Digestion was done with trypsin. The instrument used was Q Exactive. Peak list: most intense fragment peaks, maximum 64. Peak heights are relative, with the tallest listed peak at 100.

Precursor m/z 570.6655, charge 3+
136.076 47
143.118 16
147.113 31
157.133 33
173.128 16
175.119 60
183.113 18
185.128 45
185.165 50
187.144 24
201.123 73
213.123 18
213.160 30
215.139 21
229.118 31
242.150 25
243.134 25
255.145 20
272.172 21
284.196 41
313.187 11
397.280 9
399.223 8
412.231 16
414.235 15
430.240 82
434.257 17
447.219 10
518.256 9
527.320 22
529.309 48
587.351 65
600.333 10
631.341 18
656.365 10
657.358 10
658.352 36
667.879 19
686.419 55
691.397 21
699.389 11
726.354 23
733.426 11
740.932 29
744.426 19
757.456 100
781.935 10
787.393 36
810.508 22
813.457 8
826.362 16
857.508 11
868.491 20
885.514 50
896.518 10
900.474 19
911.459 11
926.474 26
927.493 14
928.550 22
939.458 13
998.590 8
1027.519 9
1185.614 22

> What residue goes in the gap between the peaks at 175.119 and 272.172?
Delta = 97.053; match: proline (P) (residue mass 97.053).

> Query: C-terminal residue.
Arginine, R.

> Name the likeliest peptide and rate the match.
1. IAVLKDGLLQ[Deamidated]Q[Deamidated]VGTPR | 99%

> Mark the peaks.
mz,ion
430.240,y4
175.119,y1
529.309,y5
185.128,b2
284.196,b3
787.393,y7
658.352,y6
157.133,a2
1185.614,y11
810.508,b8
272.172,y2
255.145,y2-NH3
900.474,y8
412.231,y4-H2O
414.235,internal-LKDG
657.358,y12²⁺
397.280,b4
399.223,internal-DGLL

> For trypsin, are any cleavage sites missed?
The sequence shows 1: after K5.

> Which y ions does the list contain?
y1, y2, y4, y5, y6, y7, y8, y11 and y12.

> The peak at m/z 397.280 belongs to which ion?
mz=397.280; ion=b4; description=the first 4 residues (IAVL), charge 1+